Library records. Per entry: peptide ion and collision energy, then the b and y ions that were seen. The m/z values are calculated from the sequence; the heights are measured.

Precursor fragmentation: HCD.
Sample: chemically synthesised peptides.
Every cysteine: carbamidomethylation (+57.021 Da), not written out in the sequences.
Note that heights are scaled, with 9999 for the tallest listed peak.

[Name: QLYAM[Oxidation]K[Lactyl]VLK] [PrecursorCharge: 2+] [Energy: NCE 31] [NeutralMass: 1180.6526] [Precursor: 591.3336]
M/Z          INTENSITY    assignment
147.113      9999         y1
242.150      2093         b2
260.197      3454         y2
353.712      96           y5++
359.265      782          y3
405.213      1362         b3
470.762      279          y7++
559.381      1387         y4
706.417      1769         y5
777.454      5161         y6
922.470      309          b7
940.517      2676         y7
1053.601     261          y8
END

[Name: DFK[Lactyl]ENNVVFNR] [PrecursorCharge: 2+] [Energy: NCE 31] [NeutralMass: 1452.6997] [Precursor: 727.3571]
M/Z          INTENSITY    assignment
175.119      6899         y1
263.103      1438         b2
289.162      2968         y2
436.230      5219         y3
463.219      4565         b3
496.251      333          y8++
535.299      6840         y4
583.280      2199         b9++
596.309      970          y9++
634.367      3127         y5
706.304      1046         b5
748.410      3025         y6
862.453      5512         y7
919.416      645          b7
991.496      9999         y8
1165.552     4282         b9
1191.612     2358         y9
END

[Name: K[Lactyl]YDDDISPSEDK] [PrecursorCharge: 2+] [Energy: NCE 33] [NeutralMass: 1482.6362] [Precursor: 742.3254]
M/Z          INTENSITY    assignment
147.113      838          y1
262.140      1648         y2
364.187      2080         b2
391.182      634          y3
478.214      1053         y4
479.214      2064         b3
575.267      9999         y5
594.241      760          b4
662.299      5790         y6
709.268      1367         b5
775.383      2038         y7
890.410      1643         y8
909.384      148          b7
1005.437     2195         y9
1006.436     1030         b8
1120.464     7138         y10
1283.527     2639         y11
END

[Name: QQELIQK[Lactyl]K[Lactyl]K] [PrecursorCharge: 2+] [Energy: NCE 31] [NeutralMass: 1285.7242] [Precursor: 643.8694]
M/Z          INTENSITY    assignment
147.113      9730         y1
257.124      2531         b2
338.205      474          y4++
347.229      7895         y2
386.167      963          b3
394.747      826          y5++
499.251      902          b4
547.345      7128         y3
612.335      1099         b5
675.404      9960         y4
740.394      505          b6
788.488      8505         y5
901.572      4851         y6
1030.614     9999         y7
1158.673     786          y8
END

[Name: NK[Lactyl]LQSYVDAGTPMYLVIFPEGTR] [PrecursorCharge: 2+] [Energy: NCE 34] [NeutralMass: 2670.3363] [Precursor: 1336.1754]
M/Z          INTENSITY    assignment
175.119      2605         y1
315.166      9999         b2
333.188      2417         y3
428.250      4462         b3
556.309      687          b4
559.283      5898         y5
706.352      4133         y6
806.404      598          b6
819.436      2209         y7
918.504      1267         y8
1031.588     1427         y9
1194.652     651          y10
1422.745     4929         y12
1523.793     622          y13
1580.814     1774         y14
1651.851     1295         y15
1766.878     2029         y16
1865.947     1111         y17
END

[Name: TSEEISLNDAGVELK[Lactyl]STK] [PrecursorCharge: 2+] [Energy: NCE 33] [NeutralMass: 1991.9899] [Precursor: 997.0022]
M/Z          INTENSITY    assignment
147.113      2474         y1
189.087      1680         b2
318.130      1918         b3
335.193      3269         y3
447.172      6977         b4
535.309      4807         y4
560.256      1554         b5
647.288      853          b6
648.393      2768         y5
777.435      3117         y6
933.525      5092         y8
1004.562     5356         y9
1119.589     3864         y10
1216.569     1348         b12
1233.632     9999         y11
1346.716     3457         y12
1433.748     9413         y13
1546.832     1805         y14
END

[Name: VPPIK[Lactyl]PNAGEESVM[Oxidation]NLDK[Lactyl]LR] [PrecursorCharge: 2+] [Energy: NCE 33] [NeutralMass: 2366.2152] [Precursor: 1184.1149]
M/Z          INTENSITY    assignment
175.119      3906         y1
197.128      8051         b2
288.203      6943         y2
294.181      5380         b3
407.265      3711         b4
488.319      9999         y3
603.346      990          y4
607.381      7143         b5
716.430      698          y5
830.473      1896         y6
889.514      845          b8
977.508      1689         y7
980.986      622          y16++
1134.581     5175         y19++
1163.609     1445         y9
1478.716     2182         y12
1549.753     1055         y13
1760.848     6611         y15
END

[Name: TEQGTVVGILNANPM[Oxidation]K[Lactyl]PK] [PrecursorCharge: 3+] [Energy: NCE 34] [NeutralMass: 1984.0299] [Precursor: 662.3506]
M/Z          INTENSITY    assignment
147.113      8876         y1
231.098      503          b2
359.156      1307         b3
416.178      4223         b4
517.225      9999         b5
616.294      892          b6
END